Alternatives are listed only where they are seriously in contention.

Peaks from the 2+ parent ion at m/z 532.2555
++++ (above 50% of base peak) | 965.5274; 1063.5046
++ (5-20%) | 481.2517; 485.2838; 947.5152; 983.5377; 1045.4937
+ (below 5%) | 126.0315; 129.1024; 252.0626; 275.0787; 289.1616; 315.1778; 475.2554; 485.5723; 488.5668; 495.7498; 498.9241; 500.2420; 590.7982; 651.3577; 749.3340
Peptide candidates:
1) RGTPS[Phospho]PVGGR, 90%
Modified residues: phosphorylation on S5; Elemental formula: C40H71N16O16P; Error: -0.7 ppm; Matched intensity: 49%; From protein: PLAT domain-containing protein (A0A913XSV4); Position in protein: 162-171; Protein's organism: Exaiptasia diaphana; Measured neutral mass: 1062.496 Da; Residues whose order the peaks leave open: R1-T3, P4-S5, P6-V7, G8-R10
Explained peaks: [(1063.5046, "precursor"), (485.2838, "y5"), (481.2517, "b5-H3PO4"), (315.1778, "b3"), (651.3577, "y7-H3PO4"), (749.3340, "y7"), (289.1616, "y3")]

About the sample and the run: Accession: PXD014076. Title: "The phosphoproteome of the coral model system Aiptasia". Organism of origin: Exaiptasia diaphana. Conditions of this sample: material: whole anemones; extract: TiO2 phosphopeptide enrichment after high pH fractionation. Enzyme: trypsin. Peaks come from MaxQuant's processed lists, in which most multiply charged fragments are given as 1+.